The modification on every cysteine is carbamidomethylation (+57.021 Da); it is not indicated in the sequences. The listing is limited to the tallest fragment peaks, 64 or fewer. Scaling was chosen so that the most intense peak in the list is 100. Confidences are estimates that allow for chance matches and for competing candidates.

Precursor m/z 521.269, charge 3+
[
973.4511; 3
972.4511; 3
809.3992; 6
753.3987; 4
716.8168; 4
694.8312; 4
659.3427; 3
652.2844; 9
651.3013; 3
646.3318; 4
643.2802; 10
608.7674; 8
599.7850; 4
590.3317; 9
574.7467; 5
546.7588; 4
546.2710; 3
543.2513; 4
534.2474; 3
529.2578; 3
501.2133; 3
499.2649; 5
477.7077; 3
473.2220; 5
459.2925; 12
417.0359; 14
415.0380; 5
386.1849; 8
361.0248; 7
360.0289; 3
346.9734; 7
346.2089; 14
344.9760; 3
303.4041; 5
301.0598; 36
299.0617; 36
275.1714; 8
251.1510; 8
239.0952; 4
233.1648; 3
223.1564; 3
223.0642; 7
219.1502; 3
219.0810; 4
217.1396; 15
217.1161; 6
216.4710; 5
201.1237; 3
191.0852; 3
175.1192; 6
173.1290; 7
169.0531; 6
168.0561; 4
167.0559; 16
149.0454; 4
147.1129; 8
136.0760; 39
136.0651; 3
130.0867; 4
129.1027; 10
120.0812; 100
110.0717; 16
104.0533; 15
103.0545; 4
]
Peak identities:
| m/z | ion |
|---|---|
| 147.1129 | y1 |
| 275.1714 | y3 |
| 346.2089 | y4 |
| 459.2925 | y5 |
| 590.3317 | y6 |
| 753.3987 | y7 |
| 386.1849 | b3 |
| 499.2649 | b4 |
| 646.3318 | b5 |
| 809.3992 | b6 |
| 972.4511 | b7 |
| 129.1027 | y1-H2O |
| 130.0867 | y1-NH3 |
| 201.1237 | y2-NH3 |
| 543.2513 | b8-H2O(2+) |
| 599.7850 | b9-H2O(2+) |
| 223.1564 | int. HI-CO |
| 251.1510 | int. HI |
| 104.0533 | imm(M) |
| 110.0717 | imm(H) |
| 120.0812 | imm(F) |
| 136.0760 | imm(Y) |
| 973.4511 | b7 13C |
Matches:
1. TFHIFYYMIAGAK [firm, 99%]
Modifications: none
Molecular formula: C77H108N16O17S
Bonds covered: 9 of 12
Organism: Homo sapiens
Order not shown by the fragments: T1-H3, G11-A12

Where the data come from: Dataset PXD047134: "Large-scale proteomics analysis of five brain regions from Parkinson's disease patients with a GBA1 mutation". The sample analysed here came from Homo sapiens. Sample conditions: material: brain tissue; clinical group: idiopathic Parkinson's disease. The protein sample was treated with trypsin for digestion. Setup: Q Exactive HF, HCD.